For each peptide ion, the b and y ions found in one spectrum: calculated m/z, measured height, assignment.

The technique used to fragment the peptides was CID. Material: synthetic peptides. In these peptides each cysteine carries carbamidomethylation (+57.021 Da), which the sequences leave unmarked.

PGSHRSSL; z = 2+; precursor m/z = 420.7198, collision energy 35
[
132.102 4 <y1>
155.081 19 <b2>
219.134 7 <y2>
242.114 18 <b3>
268.140 5 <b5(2+)>
300.167 11 <y5(2+)>
306.166 5 <y3>
311.656 25 <b6(2+)>
343.683 52 <y6(2+)>
355.172 100 <b7(2+)>
372.193 75 <y7(2+)>
379.172 12 <b4>
462.267 34 <y4>
535.274 15 <b5>
599.326 36 <y5>
622.306 8 <b6>
686.358 48 <y6>
709.338 8 <b7>
743.379 60 <y7>
]

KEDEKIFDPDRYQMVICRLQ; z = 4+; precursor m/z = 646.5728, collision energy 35
[
345.192 2 <y5(2+)>
372.200 1 <b6(2+)>
373.172 3 <b3>
416.262 2 <y3>
445.735 2 <b7(2+)>
494.583 7 <y11(3+)>
502.214 2 <b4>
503.248 22 <b8(2+)>
526.934 5 <y12(3+)>
555.602 6 <b13(3+)>
576.292 13 <y4>
599.282 8 <b14(3+)>
609.288 2 <b10(2+)>
614.299 3 <y14(3+)>
630.309 6 <b5>
632.305 8 <b15(3+)>
670.000 2 <b16(3+)>
683.858 3 <y10(2+)>
689.376 20 <y5>
737.706 4 <y17(3+)>
741.371 2 <y11(2+)>
743.393 3 <b6>
768.870 1 <b12(2+)>
775.377 1 <b18(3+)>
776.049 5 <y18(3+)>
788.445 6 <y6>
789.898 100 <y12(2+)>
813.072 17 <b19(3+)>
819.063 39 <y19(3+)>
832.899 7 <b13(2+)>
847.411 19 <y13(2+)>
890.462 5 <b7>
898.420 11 <b14(2+)>
919.485 2 <y7>
920.945 23 <y14(2+)>
947.954 8 <b15(2+)>
977.487 5 <y15(2+)>
1005.489 3 <b8>
]

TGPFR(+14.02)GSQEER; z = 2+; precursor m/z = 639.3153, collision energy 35
[
287.161 5 <b5(2+)>
304.162 63 <y2>
359.188 4 <b7(2+)>
403.198 3 <b4>
433.204 1 <y3>
438.220 2 <y7(2+)>
487.738 1 <b9(2+)>
511.754 1 <y8(2+)>
552.259 4 <b10(2+)>
560.281 5 <y9(2+)>
561.263 3 <y4>
573.314 11 <b5>
588.791 6 <y10(2+)>
630.336 54 <b6>
648.295 4 <y5>
705.316 38 <y6>
717.368 3 <b7>
845.426 9 <b8>
974.469 100 <b9>
1103.512 42 <b10>
1176.576 2 <y10>
]

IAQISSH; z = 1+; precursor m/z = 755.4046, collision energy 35
[
243.109 21 <y2>
313.187 59 <b3>
330.141 100 <y3>
426.271 32 <b4>
443.225 77 <y4>
513.303 29 <b5>
571.283 39 <y5>
600.335 59 <b6>
642.321 18 <y6>
]

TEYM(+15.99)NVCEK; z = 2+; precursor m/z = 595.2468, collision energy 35
[
231.098 26 <b2>
276.155 3 <y2>
394.161 8 <b3>
436.186 41 <y3>
480.202 100 <y7(2+)>
535.254 10 <y4>
541.196 14 <b4>
544.723 3 <y8(2+)>
649.297 28 <y5>
655.239 3 <b5>
754.308 16 <b6>
796.333 30 <y6>
914.338 3 <b7>
959.396 100 <y7>
1043.381 6 <b8>
]

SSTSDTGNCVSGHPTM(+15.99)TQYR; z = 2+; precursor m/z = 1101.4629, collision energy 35
[
466.241 4 <y3>
567.289 5 <y4>
812.354 5 <y14(2+)>
815.372 2 <y6>
862.878 44 <y15(2+)>
868.846 4 <b17(2+)>
910.321 4 <b9>
912.424 100 <y7>
920.391 4 <y16(2+)>
963.907 5 <y17(2+)>
1009.389 5 <b10>
1049.483 11 <y8>
1153.443 2 <b12>
1193.537 21 <y10>
1290.501 79 <b13>
1292.605 7 <y11>
1452.636 5 <y12>
1488.602 4 <b15>
1623.700 4 <y14>
1635.637 2 <b16>
1724.748 4 <y15>
]

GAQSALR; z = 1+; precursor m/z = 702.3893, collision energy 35
[
257.124 31 <b3>
288.203 17 <y2>
344.156 34 <b4>
359.240 35 <y3>
415.194 100 <b5>
446.272 61 <y4>
528.278 78 <b6>
574.331 29 <y5>
645.368 12 <y6>
]

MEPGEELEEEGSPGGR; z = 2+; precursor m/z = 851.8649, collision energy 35
[
386.215 6 <y4>
473.247 2 <y5>
530.268 4 <y6>
659.311 2 <y7>
721.823 100 <y14(2+)>
786.334 2 <b7>
788.353 3 <y8>
915.376 2 <b8>
917.396 3 <y9>
1030.480 2 <y10>
1044.419 1 <b9>
1159.523 2 <y11>
1173.462 2 <b10>
1230.483 2 <b11>
1317.515 5 <b12>
1442.639 3 <y14>
]

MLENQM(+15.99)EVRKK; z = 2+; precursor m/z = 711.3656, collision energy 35
[
245.132 10 <b2>
275.208 5 <y2>
374.174 24 <b3>
431.309 62 <y3>
488.217 10 <b4>
524.782 100 <y8(2+)>
530.377 62 <y4>
574.265 10 <b9(2+)>
589.303 62 <y9(2+)>
616.276 19 <b5>
638.313 67 <b10(2+)>
645.845 48 <y10(2+)>
659.420 29 <y5>
806.455 19 <y6>
892.354 10 <b7>
934.514 19 <y7>
991.422 24 <b8>
1048.557 29 <y8>
1147.523 24 <b9>
1177.599 10 <y9>
1275.618 29 <b10>
]

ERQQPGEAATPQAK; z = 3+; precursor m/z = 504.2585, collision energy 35
[
271.638 2 <b4(2+)>
272.658 2 <y5(2+)>
308.177 2 <y6(2+)>
320.164 2 <b5(2+)>
343.695 5 <y7(2+)>
348.675 17 <b6(2+)>
408.217 2 <y8(2+)>
413.196 71 <b7(2+)>
414.210 60 <b3>
443.261 38 <y4>
448.715 100 <b8(2+)>
484.233 83 <b9(2+)>
485.254 72 <y10(2+)>
534.757 53 <b10(2+)>
542.268 33 <b4>
544.309 59 <y5>
615.346 69 <y6>
647.313 2 <b12(2+)>
682.831 7 <b13(2+)>
686.383 52 <y7>
696.342 7 <b6>
815.426 9 <y8>
825.385 10 <b7>
872.447 2 <y9>
]

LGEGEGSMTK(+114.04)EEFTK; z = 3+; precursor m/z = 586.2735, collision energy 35
[
171.113 3 <b2>
248.160 3 <y2>
300.155 7 <b3>
327.161 1 <y5(2+)>
357.177 2 <b4>
395.229 6 <y3>
448.230 9 <y6(2+)>
486.219 4 <b5>
498.753 16 <y7(2+)>
524.271 8 <y4>
543.241 3 <b6>
552.753 3 <b10(2+)>
564.274 13 <y8(2+)>
607.790 2 <y9(2+)>
617.274 2 <b11(2+)>
630.273 3 <b7>
636.300 30 <y10(2+)>
653.314 18 <y5>
681.796 2 <b12(2+)>
700.822 7 <y11(2+)>
729.332 82 <y12(2+)>
755.330 3 <b13(2+)>
761.313 4 <b8>
793.854 90 <y13(2+)>
805.854 5 <b14(2+)>
822.365 100 <y14(2+)>
862.361 2 <b9>
895.452 6 <y6>
996.500 5 <y7>
1127.540 1 <y8>
1271.594 2 <y10>
]

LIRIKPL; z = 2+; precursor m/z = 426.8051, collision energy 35
[
227.175 2 <b2>
229.155 65 <y2>
312.731 2 <b5(2+)>
313.721 1 <y5(2+)>
357.250 2 <y3>
361.258 41 <b6(2+)>
370.263 41 <y6(2+)>
383.277 9 <b3>
470.334 1 <y4>
496.361 5 <b4>
624.456 100 <b5>
626.435 9 <y5>
721.508 2 <b6>
739.519 7 <y6>
]

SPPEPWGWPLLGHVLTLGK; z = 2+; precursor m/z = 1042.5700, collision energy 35
[
317.218 1 <y3>
411.187 11 <b4>
418.266 7 <y4>
508.240 2 <b5>
525.837 1 <y10(2+)>
531.350 10 <y5>
630.419 6 <y6>
667.403 5 <y12(2+)>
694.320 6 <b6>
695.914 3 <y13(2+)>
727.864 2 <b13(2+)>
751.341 10 <b7>
767.477 5 <y7>
777.399 3 <b14(2+)>
788.954 3 <y14(2+)>
824.499 26 <y8>
837.480 78 <y15(2+)>
884.464 6 <b16(2+)>
902.001 1 <y16(2+)>
937.583 56 <y9>
941.007 17 <b17(2+)>
950.528 100 <y17(2+)>
969.517 15 <b18(2+)>
999.054 35 <y18(2+)>
1034.473 14 <b9>
1050.667 2 <y10>
1147.720 100 <y11>
1260.641 9 <b11>
1317.663 5 <b12>
1333.799 11 <y12>
1390.821 17 <y13>
1454.722 9 <b13>
1553.790 7 <b14>
1576.900 2 <y14>
1666.874 6 <b15>
1673.953 25 <y15>
1767.922 2 <b16>
1802.995 9 <y16>
1881.006 2 <b17>
1900.048 8 <y17>
1938.027 3 <b18>
]